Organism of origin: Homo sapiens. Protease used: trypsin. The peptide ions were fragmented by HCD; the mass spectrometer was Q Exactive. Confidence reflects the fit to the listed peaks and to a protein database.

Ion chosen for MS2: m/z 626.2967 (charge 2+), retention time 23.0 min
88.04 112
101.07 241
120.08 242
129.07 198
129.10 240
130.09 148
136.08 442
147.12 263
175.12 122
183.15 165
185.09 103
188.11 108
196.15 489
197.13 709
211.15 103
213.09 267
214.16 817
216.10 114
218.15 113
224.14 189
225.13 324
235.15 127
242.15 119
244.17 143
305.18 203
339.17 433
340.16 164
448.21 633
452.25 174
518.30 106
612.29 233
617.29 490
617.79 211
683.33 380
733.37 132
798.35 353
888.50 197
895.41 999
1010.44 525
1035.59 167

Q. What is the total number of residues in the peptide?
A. It has 11 residues.

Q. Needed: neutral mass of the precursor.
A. The calculation (m/z − 1.00728) × 2 returns 1250.579 Da.

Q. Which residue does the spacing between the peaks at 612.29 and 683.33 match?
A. A gap of 71.04 fits alanine (A), residue mass 71.04.

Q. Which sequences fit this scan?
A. QIDPDAC(cam)FSAK (99%)

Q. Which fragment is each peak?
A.
| m/z | ion |
|---|---|
| 147.12 | y1+ |
| 218.15 | y2+ |
| 305.18 | y3+ |
| 452.25 | y4+ |
| 612.29 | y5+ |
| 683.33 | y6+ |
| 798.35 | y7+ |
| 895.41 | y8+ |
| 448.21 | y8++ |
| 1010.44 | y9+ |
| 242.15 | b2+ |
| 129.10 | y1-H2O+ |
| 130.09 | y1-NH3+ |
| 224.14 | b2-H2O+ |
| 225.13 | b2-NH3+ |
| 339.17 | b3-H2O+ |
| 101.07 | a1+ |
| 214.16 | a2+ |
| 617.29 | prec-H2O++ |
| 617.79 | prec-NH3++ |
| 185.09 | internal DP-CO |
| 213.09 | internal DP |
| 88.04 | imm. D |
| 120.08 | imm. F |